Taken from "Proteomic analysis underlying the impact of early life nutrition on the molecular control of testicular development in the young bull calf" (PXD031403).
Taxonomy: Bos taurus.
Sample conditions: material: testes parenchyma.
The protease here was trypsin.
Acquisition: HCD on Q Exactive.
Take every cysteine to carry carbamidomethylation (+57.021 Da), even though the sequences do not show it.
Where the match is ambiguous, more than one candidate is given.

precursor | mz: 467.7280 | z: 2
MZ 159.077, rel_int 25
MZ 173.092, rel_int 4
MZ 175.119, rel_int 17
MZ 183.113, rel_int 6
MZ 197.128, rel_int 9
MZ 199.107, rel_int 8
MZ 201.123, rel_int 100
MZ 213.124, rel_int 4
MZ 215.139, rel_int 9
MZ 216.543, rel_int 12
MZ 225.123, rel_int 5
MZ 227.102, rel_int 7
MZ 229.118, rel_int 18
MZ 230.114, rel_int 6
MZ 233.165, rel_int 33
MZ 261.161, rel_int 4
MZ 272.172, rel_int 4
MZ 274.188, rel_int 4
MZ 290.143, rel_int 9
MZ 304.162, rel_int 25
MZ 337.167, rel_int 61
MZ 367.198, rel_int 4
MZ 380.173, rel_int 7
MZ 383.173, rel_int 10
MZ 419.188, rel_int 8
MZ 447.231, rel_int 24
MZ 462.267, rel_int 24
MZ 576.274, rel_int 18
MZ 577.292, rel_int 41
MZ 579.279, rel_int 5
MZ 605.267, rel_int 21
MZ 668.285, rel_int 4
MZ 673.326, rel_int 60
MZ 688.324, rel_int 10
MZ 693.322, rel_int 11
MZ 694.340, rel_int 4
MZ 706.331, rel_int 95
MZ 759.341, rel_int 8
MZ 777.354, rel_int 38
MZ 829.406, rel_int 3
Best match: DLEDSTVR
Confidence: 99%
Modified residues: none; Molecular formula: C37H63N11O17; Error: +1.2 ppm; Cleavages seen: 5 of 7; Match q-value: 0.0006; Source protein: IKBKB interacting protein (IKBIP, A0AAA9RXF3); Location: 222-229; Species: Bos taurus; Precursor neutral mass: 933.441 Da; Stretches of unproven order: D1-L2, S5-T6
Assignments:
ion	m/z
y1	175.119
a2	201.123
b2	229.118
y2	274.188
y4	462.267
y5	577.292
y6-H2O	688.324
y6	706.331
Likely interfering peptide: SAATWDER (2+, m/z 468.22): b2 159.077, b3 230.114, y2 304.162, y3 419.188, y4 605.267, y6 777.354